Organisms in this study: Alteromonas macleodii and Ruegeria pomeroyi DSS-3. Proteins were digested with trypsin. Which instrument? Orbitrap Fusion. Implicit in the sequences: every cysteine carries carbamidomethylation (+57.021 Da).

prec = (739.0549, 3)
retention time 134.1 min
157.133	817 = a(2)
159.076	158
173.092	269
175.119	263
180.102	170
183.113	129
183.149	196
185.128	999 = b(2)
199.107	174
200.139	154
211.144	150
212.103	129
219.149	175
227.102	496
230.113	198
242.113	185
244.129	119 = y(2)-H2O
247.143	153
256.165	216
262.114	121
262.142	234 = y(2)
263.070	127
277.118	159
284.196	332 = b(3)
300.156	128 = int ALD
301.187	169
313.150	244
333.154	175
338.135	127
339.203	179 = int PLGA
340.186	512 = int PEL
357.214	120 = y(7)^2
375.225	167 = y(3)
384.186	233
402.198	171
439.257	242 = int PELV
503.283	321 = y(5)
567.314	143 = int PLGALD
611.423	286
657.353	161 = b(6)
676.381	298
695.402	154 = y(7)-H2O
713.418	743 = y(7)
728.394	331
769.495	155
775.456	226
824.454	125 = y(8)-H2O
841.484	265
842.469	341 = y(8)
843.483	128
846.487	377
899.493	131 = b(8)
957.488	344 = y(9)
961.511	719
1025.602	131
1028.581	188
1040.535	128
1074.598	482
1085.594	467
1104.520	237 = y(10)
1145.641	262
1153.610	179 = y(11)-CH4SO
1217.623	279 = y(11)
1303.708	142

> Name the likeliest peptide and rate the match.
1. ALVFEPELVLM[Oxidation]DEPLGALDK [99%]
Apparently also in the isolation window: FNAVMAGLAASVGGSDSAPLLLR, charge 3, m/z 739.73; its peaks: y(1) 175.119, b(3) 333.154, y(5) 611.423, y(7) 769.495, y(10) 1028.581, y(11) 1085.594